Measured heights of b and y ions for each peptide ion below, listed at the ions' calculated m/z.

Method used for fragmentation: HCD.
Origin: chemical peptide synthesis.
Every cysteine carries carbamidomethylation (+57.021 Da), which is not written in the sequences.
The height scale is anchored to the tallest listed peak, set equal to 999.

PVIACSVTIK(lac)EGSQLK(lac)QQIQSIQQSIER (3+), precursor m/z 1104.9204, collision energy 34
175.119 313 y1
197.128 335 b2
304.162 206 y2
310.213 214 b3
381.250 192 b4
417.246 155 y3
504.278 386 y4
632.336 309 y5
760.395 718 y6
771.895 80 b14 2+
829.447 49 y13 2+
873.479 256 y7
960.511 889 y8
1088.569 999 y9
1201.654 650 y10
1293.690 26 y21 2+
1327.693 82 b12
1329.712 457 y11
1341.213 150 b23 2+
1386.740 28 y23 2+
1457.771 459 y12
1657.887 262 y13
1770.971 71 y14

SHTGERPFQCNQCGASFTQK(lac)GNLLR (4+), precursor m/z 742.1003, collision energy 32
175.119 392 y1
225.098 677 b2
288.203 248 y2
326.146 115 b3
334.659 42 b6 2+
383.186 9 b7 2+
386.737 13 y6 2+
401.287 97 y3
450.767 22 y7 2+
456.720 11 b8 2+
501.291 28 y8 2+
512.210 58 b5
515.330 140 y4
520.749 15 b9 2+
572.352 999 y5
574.825 71 y9 2+
668.311 169 b6
682.370 6 y12 2+
689.292 6 b18 3+
765.364 23 b7
772.468 326 y6
801.830 5 b13 2+
900.526 311 y7
909.376 36 b16 2+
963.451 5 y16 2+
1001.574 448 y8
1033.434 32 b18 2+
1148.642 104 y9
1200.521 6 b10
1235.674 66 y10
1306.711 11 y11
1320.624 38 y22 2+
1363.733 13 y12

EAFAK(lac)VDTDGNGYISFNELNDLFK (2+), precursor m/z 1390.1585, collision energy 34
147.113 244 y1
201.087 611 b2
294.181 451 y2
348.155 582 b3
407.265 213 y3
419.193 457 b4
522.292 265 y4
619.309 620 b5
636.335 628 y5
718.377 126 b6
749.419 578 y6
878.462 275 y7
992.505 491 y8
1139.573 330 y9
1226.605 999 y10
1339.689 432 y11
1502.753 83 y12
1559.774 263 y13
1730.838 236 y15
1845.865 87 y16